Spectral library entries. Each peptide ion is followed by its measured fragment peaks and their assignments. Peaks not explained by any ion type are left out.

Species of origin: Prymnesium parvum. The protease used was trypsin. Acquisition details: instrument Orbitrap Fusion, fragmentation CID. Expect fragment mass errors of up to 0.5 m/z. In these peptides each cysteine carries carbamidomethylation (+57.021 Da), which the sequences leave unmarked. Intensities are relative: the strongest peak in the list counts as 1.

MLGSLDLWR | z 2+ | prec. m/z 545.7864
217.15  0.593 a2
245.14  0.577 b2
361.35  0.113 y2
371.21  0.064 b4-18
389.08  0.094 b4
474.25  0.103 y3
502.31  0.127 b5
536.76  0.282 precursor-18^2
589.35  0.273 y4
590.41  0.083 y4+i
617.34  0.043 b6
702.38  0.200 y5
703.35  0.076 y5+i
712.44  0.060 b7-18
789.38  0.116 y6
790.49  0.047 y6+i
846.45  1.000 y7
847.43  0.468 y7+i
916.39  0.048 b8
959.49  0.061 y8
960.41  0.047 y8+i
How sure: 0.99

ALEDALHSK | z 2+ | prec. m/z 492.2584
147.16  0.043 y1
157.13  0.217 a2
185.08  0.190 b2
234.15  0.101 y2
371.21  0.157 y3
391.24  0.215 y7-18^2
429.24  0.053 b4
456.75  0.163 y8^2
483.28  1.000 precursor-18^2
555.38  0.129 y5
595.40  0.079 b6-18
613.34  0.062 b6
670.38  0.284 y6
732.42  0.136 b7-18
733.40  0.045 b7-18+i
750.45  0.120 b7
781.40  0.092 y7-18
799.43  0.638 y7
819.38  0.054 b8-18
837.48  0.062 b8
How sure: 0.99

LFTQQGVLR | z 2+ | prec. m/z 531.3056
175.10  0.047 y1
261.14  0.033 b2
288.28  0.105 y2
334.25  0.336 a3
401.25  0.095 y7^2
444.25  0.081 y4
522.33  1.000 precursor-18^2
572.40  0.074 y5
618.30  0.043 b5
700.42  0.051 y6
801.59  0.146 y7
870.53  0.048 b8-17
887.45  0.056 b8
How sure: 0.99

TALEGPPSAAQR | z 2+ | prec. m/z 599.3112
173.08  0.033 b2
175.13  0.044 y1
286.20  0.174 b3
303.12  0.037 y2
374.22  0.085 y3
387.32  0.055 a4
397.32  0.087 b4-18
415.24  0.382 b4
444.25  0.141 a5
454.18  0.184 b5-18
472.19  0.350 b5
513.24  0.323 y10^2
532.29  0.041 y5
569.38  0.026 b6
590.25  0.413 precursor-18^2
629.34  0.075 y6
726.41  1.000 y7
783.43  0.909 y8
824.48  0.051 b9
912.46  0.325 y9
1023.54  0.060 b11
1025.58  0.045 y10
How sure: 0.99

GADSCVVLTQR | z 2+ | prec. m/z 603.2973
175.15  0.027 y1
244.12  0.037 b3
286.16  0.040 y2-17
303.21  0.217 y2
331.13  0.063 b4
386.21  0.023 y3-18
387.19  0.028 y3-17
404.28  1.000 y3
473.09  0.084 b5-18
491.14  0.148 b5
517.39  1.000 y4
572.21  0.130 b6-18
590.24  0.347 b6
591.18  0.022 b6+i
594.29  0.954 precursor-18^2
616.40  0.675 y5
617.38  0.016 y5+i
671.33  0.117 b7-18
689.36  0.559 b7
715.49  0.327 y6
784.41  0.092 b8-18
802.42  0.660 b8
803.24  0.017 b8+i
875.49  0.153 y7
885.43  0.053 b9-18
903.48  0.185 b9
962.57  0.077 y8
1013.57  0.036 b10-18
1031.51  0.078 b10
How sure: 0.99